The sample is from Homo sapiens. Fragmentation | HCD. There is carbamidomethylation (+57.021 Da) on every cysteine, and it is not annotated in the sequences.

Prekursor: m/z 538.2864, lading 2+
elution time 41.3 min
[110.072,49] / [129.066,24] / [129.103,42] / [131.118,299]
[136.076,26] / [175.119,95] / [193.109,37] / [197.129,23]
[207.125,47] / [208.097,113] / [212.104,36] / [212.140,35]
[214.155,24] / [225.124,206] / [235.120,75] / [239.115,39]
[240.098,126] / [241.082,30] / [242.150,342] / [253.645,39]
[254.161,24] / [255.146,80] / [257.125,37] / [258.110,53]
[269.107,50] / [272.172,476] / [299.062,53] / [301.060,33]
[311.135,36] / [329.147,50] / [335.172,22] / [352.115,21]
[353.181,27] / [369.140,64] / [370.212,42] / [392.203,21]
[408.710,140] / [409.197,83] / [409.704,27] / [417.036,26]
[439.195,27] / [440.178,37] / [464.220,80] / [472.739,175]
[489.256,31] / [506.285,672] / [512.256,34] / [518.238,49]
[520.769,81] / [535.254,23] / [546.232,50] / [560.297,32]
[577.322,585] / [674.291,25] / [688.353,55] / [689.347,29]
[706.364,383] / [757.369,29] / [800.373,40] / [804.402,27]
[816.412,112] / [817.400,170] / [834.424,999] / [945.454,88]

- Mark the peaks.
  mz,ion
175.119,y1 +R
272.172,y2 +P
506.285,y4 +PH
253.645,y4 2+
577.322,y5 +A
706.364,y6 +E
834.424,y7 +Q
242.150,b2 +LQ
370.212,b3 +Q
804.402,b7
254.161,y2-H2O
255.146,y2-NH3
392.203,y3-NH3
489.256,y4-NH3
560.297,y5-NH3
688.353,y6-H2O
816.412,y7-H2O
817.400,y7-NH3
408.710,y7-H2O 2+
945.454,y8-NH3
472.739,y8-H2O 2+
225.124,b2-NH3
353.181,b3-NH3
214.155,a2
207.125,internal PH-CO
235.120,internal PH
240.098,internal QE-H2O
257.125,internal QQ
258.110,internal QE
311.135,internal QEA-H2O
329.147,internal QEA
110.072,imm. H

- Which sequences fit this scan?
  LQQEAPHPR 0.99

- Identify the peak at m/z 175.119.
  Peak m/z 175.119 -> y1: the last residue (R), charge 1+.

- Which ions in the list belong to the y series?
  y1, y2, y4, y5, y6 and y7.

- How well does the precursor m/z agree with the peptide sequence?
  Error +1.1 ppm vs. calculated m/z 538.2858.

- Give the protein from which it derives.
  N-chimaerin (CHN1, P15882), residues 23 to 31.